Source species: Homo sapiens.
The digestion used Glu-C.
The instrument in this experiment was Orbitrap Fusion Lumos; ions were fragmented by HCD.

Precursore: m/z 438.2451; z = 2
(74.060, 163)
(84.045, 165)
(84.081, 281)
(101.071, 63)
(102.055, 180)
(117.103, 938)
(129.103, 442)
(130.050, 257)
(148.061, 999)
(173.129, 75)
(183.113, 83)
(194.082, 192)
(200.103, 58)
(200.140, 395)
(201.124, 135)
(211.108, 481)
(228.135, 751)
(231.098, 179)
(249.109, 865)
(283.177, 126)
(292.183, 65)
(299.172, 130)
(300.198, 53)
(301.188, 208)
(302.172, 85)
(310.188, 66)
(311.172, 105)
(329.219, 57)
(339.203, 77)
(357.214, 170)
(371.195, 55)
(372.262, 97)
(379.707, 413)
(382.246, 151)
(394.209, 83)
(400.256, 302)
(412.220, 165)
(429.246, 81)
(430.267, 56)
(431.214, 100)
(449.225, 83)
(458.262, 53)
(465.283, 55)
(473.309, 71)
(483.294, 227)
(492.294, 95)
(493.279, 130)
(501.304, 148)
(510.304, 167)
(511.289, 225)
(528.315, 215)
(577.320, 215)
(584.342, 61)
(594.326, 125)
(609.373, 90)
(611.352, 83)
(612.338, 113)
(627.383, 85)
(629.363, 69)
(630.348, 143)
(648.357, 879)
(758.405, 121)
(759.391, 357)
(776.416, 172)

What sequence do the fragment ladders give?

The neutral mass is 874.476 Da for the 2+ precursor at m/z 438.2451.

y ions in order from the C-terminus, measured from water plus a proton (19.018):
y1 148.061: +129.043 = E
y2 249.109: +101.048 = T
y4 449.225: +200.116 = possibly L/I + S, or T + V (order not shown)
y5 577.320: +128.095 = K
y6 648.357: +71.037 = A
y7 776.416: +128.059 = Q
Final y -> MH+: 99.07 = V

b ladder as read from the N-terminus, with a proton (1.007) as the base:
b2 228.135: +227.128 = possibly A + R, or L/I + N, or Q + V (order not shown)
b3 299.172: +71.037 = A
b5 528.315: +229.143 = possibly K + T (order not shown)
b6 627.383: +99.068 = V
Step from the final b ion to the whole peptide (MH+ - H2O): 230.09 = possibly E + T, or M + V (order not shown)

Between the cleavages of b 528.315 and y 449.225, by the precursor mass: 101.05 = T

The peptide VQAKTVTE is the match, with a theoretical mass of 874.476 Da.

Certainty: secure, 99%
Ion assignments: {"148.061": "y1", "648.357": "y6", "249.109": "y2", "228.135": "b2", "211.108": "b2-NH3", "379.707": "y7-H2O^2", "200.140": "a2", "759.391": "y7-NH3", "400.256": "internal AKTV", "84.081": "imm. K-NH3", "130.050": "y1-H2O", "511.289": "b5-NH3", "528.315": "b5", "577.320": "y5", "301.188": "internal AKT", "102.055": "imm. E", "231.098": "y2-H2O", "776.416": "y7", "510.304": "b5-H2O", "84.045": "imm. E-H2O", "74.060": "imm. T", "630.348": "y6-H2O", "201.124": "internal TV", "299.172": "b3", "283.177": "internal AKT-H2O", "758.405": "y7-H2O", "431.214": "y4-H2O", "609.373": "b6-H2O", "627.383": "b6", "302.172": "internal TVT", "183.113": "internal TV-H2O", "449.225": "y4", "429.246": "internal QAKT", "173.129": "internal TV-CO", "101.071": "imm. Q", "200.103": "internal QA", "329.219": "internal KTV", "430.267": "internal KTVT"}